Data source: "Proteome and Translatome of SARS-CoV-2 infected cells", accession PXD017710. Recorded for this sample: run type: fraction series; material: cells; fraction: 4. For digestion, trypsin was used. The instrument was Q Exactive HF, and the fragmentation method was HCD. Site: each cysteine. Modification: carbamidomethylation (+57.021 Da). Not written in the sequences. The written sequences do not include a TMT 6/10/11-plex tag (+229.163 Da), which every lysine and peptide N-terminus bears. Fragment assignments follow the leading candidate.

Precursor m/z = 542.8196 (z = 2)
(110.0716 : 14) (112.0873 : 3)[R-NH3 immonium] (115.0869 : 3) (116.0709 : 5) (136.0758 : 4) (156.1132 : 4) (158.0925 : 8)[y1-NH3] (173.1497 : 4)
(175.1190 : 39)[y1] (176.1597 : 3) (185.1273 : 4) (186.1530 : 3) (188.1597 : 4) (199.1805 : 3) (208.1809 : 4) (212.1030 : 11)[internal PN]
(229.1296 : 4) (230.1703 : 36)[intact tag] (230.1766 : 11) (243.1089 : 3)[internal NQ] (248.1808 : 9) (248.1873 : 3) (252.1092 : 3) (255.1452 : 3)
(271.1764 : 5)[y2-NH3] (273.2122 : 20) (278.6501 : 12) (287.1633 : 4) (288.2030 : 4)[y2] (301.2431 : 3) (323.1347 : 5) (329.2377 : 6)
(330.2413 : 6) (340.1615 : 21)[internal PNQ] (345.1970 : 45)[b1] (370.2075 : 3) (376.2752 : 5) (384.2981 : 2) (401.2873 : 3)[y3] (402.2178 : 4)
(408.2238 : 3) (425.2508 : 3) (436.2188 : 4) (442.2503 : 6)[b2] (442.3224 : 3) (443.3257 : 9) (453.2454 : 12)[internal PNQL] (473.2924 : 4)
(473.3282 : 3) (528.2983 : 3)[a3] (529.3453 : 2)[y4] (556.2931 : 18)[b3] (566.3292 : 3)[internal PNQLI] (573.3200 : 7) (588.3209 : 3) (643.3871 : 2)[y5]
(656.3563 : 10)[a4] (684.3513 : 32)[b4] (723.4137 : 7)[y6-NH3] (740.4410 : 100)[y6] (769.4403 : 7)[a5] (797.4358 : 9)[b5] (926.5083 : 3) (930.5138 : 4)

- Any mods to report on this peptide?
  No reportable modification.

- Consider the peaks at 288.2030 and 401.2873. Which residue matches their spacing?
  Subtraction gives 113.0843, which matches the residue mass of leucine or isoleucine (L/I) (113.0841).

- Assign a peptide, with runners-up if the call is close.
  DPNQLIR - 99%